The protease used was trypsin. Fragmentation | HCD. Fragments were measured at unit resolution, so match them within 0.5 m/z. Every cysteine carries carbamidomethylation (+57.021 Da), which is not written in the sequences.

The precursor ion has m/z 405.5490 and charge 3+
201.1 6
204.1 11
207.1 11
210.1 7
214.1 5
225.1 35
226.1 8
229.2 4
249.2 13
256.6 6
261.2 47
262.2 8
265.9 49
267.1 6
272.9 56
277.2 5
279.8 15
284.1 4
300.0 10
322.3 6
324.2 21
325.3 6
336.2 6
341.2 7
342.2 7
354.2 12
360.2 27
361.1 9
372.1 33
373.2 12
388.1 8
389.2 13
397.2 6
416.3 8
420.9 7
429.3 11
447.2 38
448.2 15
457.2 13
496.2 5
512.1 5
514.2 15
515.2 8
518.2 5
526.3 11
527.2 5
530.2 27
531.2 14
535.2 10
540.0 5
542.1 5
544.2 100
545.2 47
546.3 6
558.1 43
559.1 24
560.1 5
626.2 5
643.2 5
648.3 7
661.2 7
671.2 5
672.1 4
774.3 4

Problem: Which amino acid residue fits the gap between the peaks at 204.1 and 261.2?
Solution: The distance between the peaks is 57.1, which fits the residue mass of glycine (G), 57.0.

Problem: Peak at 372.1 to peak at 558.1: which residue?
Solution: Gap: 186.0 | Match: tryptophan (W) | Residue mass: 186.1

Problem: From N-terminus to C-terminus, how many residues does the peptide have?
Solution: It contains 11 residues.

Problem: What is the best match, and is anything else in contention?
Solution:
1. HSFWIPSVGGK | almost certain

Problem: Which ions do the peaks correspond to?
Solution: y2+ = 204.1; b2-H2O+ = 207.1; b2+ = 225.1; y3+ = 261.2; y6++ = 272.9; b4++ = 279.8; b5++ = 336.2; y4-H2O+ = 342.2; b3-H2O+ = 354.2; y4+ = 360.2; y4+ M+1 = 361.1; b3+ = 372.1; y5+ = 447.2; y5+ M+1 = 448.2; b10++ = 535.2; y6+ = 544.2; y6+ M+1 = 545.2; b4+ = 558.1

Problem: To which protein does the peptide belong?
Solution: Cytochrome c oxidase subunit 2 (ctaC, P24011), residues 176 to 186.

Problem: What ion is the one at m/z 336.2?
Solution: Ion b5++ is the peak at m/z 336.2: the first 5 residues (HSFWI), charge 2+.

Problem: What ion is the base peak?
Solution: That's y6+ at m/z 544.2, in other words the last 6 residues (PSVGGK), charge 1+.

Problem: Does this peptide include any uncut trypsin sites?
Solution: No missed sites.